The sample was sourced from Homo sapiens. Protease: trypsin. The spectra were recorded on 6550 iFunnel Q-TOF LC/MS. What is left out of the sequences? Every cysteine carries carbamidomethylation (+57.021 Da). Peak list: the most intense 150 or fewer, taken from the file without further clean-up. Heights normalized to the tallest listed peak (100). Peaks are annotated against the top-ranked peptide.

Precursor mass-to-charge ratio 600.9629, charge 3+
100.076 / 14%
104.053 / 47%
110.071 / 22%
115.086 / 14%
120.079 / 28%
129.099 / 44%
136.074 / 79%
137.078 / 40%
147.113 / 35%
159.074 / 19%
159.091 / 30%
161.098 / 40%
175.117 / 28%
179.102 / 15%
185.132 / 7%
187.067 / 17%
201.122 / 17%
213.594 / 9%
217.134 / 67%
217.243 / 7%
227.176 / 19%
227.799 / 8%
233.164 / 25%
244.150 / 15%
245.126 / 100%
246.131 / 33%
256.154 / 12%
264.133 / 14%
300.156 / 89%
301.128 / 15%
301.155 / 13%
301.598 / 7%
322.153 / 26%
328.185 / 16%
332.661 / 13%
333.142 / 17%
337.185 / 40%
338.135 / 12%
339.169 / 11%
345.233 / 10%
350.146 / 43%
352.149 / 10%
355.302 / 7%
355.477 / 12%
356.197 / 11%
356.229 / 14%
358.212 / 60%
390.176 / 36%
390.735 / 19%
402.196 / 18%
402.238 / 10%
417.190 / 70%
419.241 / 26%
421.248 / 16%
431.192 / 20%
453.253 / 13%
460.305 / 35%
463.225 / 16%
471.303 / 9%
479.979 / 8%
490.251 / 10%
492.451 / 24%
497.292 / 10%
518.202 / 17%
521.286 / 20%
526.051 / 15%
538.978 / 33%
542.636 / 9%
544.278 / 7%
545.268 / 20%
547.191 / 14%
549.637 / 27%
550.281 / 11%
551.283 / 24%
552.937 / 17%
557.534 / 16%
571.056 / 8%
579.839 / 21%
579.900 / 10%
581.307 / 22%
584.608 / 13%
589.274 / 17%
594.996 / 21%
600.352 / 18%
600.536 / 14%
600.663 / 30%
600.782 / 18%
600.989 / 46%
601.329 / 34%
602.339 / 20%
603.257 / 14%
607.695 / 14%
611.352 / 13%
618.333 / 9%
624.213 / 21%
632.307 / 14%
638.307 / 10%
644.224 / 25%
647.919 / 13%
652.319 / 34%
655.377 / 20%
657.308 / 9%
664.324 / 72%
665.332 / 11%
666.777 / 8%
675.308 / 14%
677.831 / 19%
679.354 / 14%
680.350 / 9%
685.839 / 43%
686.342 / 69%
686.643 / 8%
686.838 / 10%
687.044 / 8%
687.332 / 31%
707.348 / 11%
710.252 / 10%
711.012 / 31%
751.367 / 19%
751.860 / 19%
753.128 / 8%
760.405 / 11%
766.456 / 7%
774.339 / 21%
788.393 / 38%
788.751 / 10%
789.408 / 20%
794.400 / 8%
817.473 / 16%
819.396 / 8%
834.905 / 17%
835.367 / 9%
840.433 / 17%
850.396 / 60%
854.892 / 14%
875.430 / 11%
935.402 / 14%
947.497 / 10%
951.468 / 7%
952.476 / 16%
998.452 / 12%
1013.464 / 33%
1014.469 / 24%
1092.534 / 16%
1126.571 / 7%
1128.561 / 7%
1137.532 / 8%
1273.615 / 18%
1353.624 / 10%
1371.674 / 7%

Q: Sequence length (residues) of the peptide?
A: 14 residues.

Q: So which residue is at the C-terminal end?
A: R (arginine).

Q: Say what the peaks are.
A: {"175.12": "y1+ +R", "419.24": "y3+ +ML", "550.28": "y4+ +M", "664.32": "y5+ +N", "332.66": "y5++", "850.40": "y6+ +W", "1013.46": "y7+ +Y", "1273.62": "y9+ +FL", "685.84": "y10++ +P", "751.37": "y11++ +M", "187.07": "b2+ +AD", "300.16": "b3+ +L", "431.19": "b4+ +M", "675.31": "b6+ +PF", "788.39": "b7+ +L", "951.47": "b8+ +Y", "1137.53": "b9+ +W", "417.19": "y6-NH3++", "1353.62": "y10-NH3+", "657.31": "b6-H2O+", "159.07": "a2+", "760.41": "a7+", "358.21": "internal-PFL", "707.35": "internal-PFLYW", "104.05": "immonium M", "120.08": "immonium F", "136.07": "immonium Y", "159.09": "immonium W", "665.33": "y5+ 13C", "686.34": "y10++ 13C", "1014.47": "y7+ 13C"}

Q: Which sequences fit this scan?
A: {"ADLMPFLYWNMMLR": "90%"}